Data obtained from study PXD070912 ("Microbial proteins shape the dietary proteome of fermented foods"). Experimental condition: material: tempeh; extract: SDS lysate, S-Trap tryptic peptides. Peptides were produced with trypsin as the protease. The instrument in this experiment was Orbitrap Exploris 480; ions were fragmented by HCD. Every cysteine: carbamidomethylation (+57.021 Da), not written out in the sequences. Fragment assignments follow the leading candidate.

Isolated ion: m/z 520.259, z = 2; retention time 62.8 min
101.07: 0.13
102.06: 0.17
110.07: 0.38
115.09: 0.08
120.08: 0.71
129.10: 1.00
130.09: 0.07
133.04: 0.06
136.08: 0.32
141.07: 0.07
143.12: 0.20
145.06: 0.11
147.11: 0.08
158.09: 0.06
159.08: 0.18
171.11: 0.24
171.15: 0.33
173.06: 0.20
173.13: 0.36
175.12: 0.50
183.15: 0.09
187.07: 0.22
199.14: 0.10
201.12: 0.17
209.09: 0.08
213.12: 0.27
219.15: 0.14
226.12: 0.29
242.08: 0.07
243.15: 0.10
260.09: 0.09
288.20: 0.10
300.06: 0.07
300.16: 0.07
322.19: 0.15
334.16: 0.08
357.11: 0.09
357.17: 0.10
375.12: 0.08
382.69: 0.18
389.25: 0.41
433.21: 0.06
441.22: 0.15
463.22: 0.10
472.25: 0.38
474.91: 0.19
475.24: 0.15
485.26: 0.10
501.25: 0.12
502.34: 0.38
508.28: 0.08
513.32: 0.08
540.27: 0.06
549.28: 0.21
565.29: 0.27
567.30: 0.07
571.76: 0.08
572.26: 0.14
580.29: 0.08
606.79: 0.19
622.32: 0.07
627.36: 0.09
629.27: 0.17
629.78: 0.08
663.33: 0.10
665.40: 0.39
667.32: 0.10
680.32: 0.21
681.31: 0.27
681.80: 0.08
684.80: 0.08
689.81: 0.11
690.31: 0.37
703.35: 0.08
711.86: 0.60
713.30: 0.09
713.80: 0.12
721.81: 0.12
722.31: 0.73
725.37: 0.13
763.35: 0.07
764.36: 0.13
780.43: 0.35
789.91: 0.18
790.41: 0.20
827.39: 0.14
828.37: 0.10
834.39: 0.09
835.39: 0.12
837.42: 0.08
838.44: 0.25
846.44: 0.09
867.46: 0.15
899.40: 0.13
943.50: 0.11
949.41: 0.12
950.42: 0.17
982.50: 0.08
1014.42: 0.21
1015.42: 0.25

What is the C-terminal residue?
R (arginine).

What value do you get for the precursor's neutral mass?
That works out to 1038.503 Da: (m/z − 1.00728) × 2.

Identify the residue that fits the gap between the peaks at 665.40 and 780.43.
The step is 115.03; aspartate (D) has residue mass 115.03 and matches it.

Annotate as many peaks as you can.
175.12 y1, 288.20 y2, 389.25 y3, 502.34 y4, 665.40 y5, 780.43 y6, 867.46 y7, 173.06 b2, 260.09 b3, 375.12 b4, 158.09 y1-NH3, 242.08 b3-H2O, 357.11 b4-H2O, 145.06 a2, 136.08 imm Y

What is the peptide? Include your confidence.
DGSDYITLR
Confidence: 99%
Other contenders: none close

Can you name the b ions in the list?
b2, b3 and b4.

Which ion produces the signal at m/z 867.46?
For m/z 867.46, the assignment is y7: the last 7 residues (SDYITLR), charge 1+.